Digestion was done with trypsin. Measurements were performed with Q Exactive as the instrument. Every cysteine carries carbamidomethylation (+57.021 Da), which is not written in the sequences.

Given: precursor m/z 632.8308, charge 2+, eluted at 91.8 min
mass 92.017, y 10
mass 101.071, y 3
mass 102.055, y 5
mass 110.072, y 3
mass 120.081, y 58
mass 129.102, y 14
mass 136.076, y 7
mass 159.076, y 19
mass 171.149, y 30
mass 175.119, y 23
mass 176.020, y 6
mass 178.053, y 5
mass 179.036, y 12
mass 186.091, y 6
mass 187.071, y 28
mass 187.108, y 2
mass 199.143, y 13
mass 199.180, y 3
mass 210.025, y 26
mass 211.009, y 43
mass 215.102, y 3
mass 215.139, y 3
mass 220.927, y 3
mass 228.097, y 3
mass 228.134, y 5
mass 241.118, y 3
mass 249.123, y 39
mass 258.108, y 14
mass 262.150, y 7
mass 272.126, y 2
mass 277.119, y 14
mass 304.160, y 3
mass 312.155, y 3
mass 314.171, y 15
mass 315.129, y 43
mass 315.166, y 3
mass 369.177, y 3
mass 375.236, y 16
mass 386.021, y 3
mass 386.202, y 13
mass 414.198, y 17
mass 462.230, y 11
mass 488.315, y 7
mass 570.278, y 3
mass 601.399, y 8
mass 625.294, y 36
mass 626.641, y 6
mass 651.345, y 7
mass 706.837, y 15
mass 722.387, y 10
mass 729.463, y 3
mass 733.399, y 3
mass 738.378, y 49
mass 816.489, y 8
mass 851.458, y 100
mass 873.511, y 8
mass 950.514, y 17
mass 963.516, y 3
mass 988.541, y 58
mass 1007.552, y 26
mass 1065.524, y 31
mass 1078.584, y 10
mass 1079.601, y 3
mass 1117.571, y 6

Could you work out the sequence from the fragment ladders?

Neutral precursor mass: 1263.647 Da, from m/z 632.8308 at charge 2+.

Reading the y ions from the C-terminus, with water plus a proton (19.018) as the start:
y1 175.119: +156.101 = R
y2 304.160: +129.041 = E
y4 462.230: +158.070 = maybe A + S, or G + T; order not shown
y5 625.294: +163.064 = Y
y6 738.378: +113.084 = L/I
y7 851.458: +113.080 = L/I
y(n) 1007.552: +156.094 = maybe R, or G + V; order not shown
y(n) 1078.584: +71.032 = A
MH+ exceeds the last y ion by 186.07, corresponding to maybe W, or A + D, or E + G; order not shown

From the N-terminus, the b series, with one proton (1.007) as its origin:
b(n) 187.071: +186.064 = maybe W, or A + D, or E + G; order not shown
b(n) 258.108: +71.037 = A
b(n) 315.129: +57.021 = G
b(n) 414.198: +99.069 = V

These steps get as far as [gap 186.064]AGVLLY[gap 158.070]ER, leaving the gaps open. Leu and Ile weigh the same, so both are written L.

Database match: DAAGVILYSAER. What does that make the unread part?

DA weighs 186.064, for the gap of 186.064.
SA weighs 158.069, for the gap of 158.070.
Total: 1263.646 Da calculated, 1263.647 Da from the precursor.

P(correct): 0.99
Matched peaks: 851.458 (y7) | 738.378 (y6) | 315.129 (b4) | 625.294 (y5) | 187.071 (b2) | 1007.552 (y9) | 175.119 (y1) | 159.076 (a2) | 414.198 (b5) | 258.108 (b3) | 386.202 (a5) | 462.230 (y4) | 1078.584 (y10) | 136.076 (immonium Y) | 228.134 (int. AGV) | 102.055 (immonium E) | 304.160 (y2)
Further peaks fit a co-eluting peptide: VVDVEAYALER, 2+, precursor 632.33. Ions: 199.143 (b2) | 314.171 (b3) | 651.345 (y5) | 722.387 (y6) | 1065.524 (y9)